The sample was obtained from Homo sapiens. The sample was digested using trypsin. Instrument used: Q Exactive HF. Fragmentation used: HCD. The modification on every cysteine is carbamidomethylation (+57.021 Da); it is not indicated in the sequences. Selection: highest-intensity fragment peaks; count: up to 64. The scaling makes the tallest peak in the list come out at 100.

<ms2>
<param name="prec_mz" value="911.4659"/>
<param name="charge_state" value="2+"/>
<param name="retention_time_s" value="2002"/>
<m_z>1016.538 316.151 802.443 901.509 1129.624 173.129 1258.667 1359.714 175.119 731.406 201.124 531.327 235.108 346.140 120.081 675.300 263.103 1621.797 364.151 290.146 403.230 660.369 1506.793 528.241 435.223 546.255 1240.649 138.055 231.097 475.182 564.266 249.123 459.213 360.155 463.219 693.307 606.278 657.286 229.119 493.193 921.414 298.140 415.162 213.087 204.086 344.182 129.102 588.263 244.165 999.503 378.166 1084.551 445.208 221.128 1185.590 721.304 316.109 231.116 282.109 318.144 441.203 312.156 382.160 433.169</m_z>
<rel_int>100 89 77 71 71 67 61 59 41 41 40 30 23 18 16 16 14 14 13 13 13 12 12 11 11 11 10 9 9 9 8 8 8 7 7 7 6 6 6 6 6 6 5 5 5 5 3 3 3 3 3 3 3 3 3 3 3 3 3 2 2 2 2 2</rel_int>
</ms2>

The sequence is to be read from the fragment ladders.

Taking the precursor at m/z 911.4659 with its charge of 2+, we get a neutral mass of 1820.917 Da.

y series, C-terminal residue first, counted from water plus a proton (19.018):
y1 175.119: +156.101 = R
y2 290.146: +115.027 = D
y3 403.230: +113.084 = L/I
y4 531.327: +128.097 = K
y5 660.369: +129.042 = E
y6 731.406: +71.037 = A
y7 802.443: +71.037 = A
y8 901.509: +99.066 = V
y9 1016.538: +115.029 = D
y10 1129.624: +113.086 = L/I
y11 1258.667: +129.043 = E
y12 1359.714: +101.047 = T
y13 1506.793: +147.079 = F
What remains between the final y ion and the whole peptide (MH+)? 315.13 = a gap consistent with E + W

b series, N-terminal residue first, counted from a proton (1.007):
b2 201.124: +200.117 = a gap consistent with L/I + S, or T + V
b3 316.151: +115.027 = D
b4 463.219: +147.068 = F
b5 564.266: +101.047 = T
b6 693.307: +129.041 = E
b8 921.414: +228.107 = a gap consistent with D + L/I, or E + V, or M + P

Putting the steps together: <gap 200.117>DFTELDVAAEKLDR. This is not a full sequence. L is written for L/I.

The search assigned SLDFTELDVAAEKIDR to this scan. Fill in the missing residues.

Gap 200.117 -> SL (200.116)
Total: 1820.916 Da calculated, 1820.917 Da from the precursor.

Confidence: 99%
Peak assignments:
175.119,y1
290.146,y2
403.230,y3
531.327,y4
660.369,y5
731.406,y6
802.443,y7
901.509,y8
1016.538,y9
1129.624,y10
1258.667,y11
1359.714,y12
1506.793,y13
1621.797,y14
201.124,b2
316.151,b3
463.219,b4
564.266,b5
693.307,b6
921.414,b8
999.503,y9-NH3
1240.649,y11-H2O
298.140,b3-H2O
445.208,b4-H2O
546.255,b5-H2O
675.300,b6-H2O
173.129,a2
435.223,a4
213.087,int TE-H2O
221.128,int FT-CO
229.119,int LD
231.097,int TE
235.108,int DF-CO
249.123,int FT
263.103,int DF
344.182,int TEL
346.140,int DFT-H2O
360.155,int FTE-H2O
364.151,int DFT
378.166,int FTE
493.193,int DFTE
120.081,immonium F